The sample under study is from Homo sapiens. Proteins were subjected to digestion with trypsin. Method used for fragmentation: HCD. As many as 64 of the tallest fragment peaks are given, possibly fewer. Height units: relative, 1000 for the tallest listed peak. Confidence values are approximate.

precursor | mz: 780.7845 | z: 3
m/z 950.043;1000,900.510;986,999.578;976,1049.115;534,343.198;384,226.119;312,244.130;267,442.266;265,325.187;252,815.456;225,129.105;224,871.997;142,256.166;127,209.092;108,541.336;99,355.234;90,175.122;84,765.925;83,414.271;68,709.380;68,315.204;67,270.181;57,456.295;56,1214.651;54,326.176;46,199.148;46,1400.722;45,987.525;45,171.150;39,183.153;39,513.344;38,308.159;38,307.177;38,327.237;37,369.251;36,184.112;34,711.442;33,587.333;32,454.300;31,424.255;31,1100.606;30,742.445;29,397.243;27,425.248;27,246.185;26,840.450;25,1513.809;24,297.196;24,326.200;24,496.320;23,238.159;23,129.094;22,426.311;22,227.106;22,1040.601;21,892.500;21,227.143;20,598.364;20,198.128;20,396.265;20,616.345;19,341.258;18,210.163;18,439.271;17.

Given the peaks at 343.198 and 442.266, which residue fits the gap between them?
gap=99.068; residue=valine (V); residue mass=99.068

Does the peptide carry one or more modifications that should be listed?
No reportable modification.

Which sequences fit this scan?
1) DKVVVGIVLWNIFNRMPIAR (confidence 99%)

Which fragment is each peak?
y16++ = 950.043, y15++ = 900.510, y17++ = 999.578, y18++ = 1049.115, b3 = 343.198, b2-H2O = 226.119, b2 = 244.130, b4 = 442.266, b3-H2O = 325.187, y13++ = 815.456, y14++ = 871.997, internal-VVG = 256.166, b5 = 541.336, internal-VVVG = 355.234, y1 = 175.122, y12++ = 765.925, a4 = 414.271, y11++ = 709.380, a3 = 315.204, internal-VGI = 270.181, y4 = 456.295, y10-NH3 = 1214.651, y11-NH3 = 1400.722, y8-NH3 = 987.525, a5 = 513.344, internal-KVV = 327.237, internal-VVGI = 369.251, b7 = 711.442, y5 = 587.333, b4-H2O = 424.255, y9-NH3 = 1100.606, b13++ = 742.445, b8-NH3++ = 397.243, y7-NH3 = 840.450, y12-NH3 = 1513.809, internal-KVVV = 426.311, b2-NH3 = 227.106, y18-NH3++ = 1040.601, b6 = 598.364, y10++ = 616.345, y4-NH3 = 439.271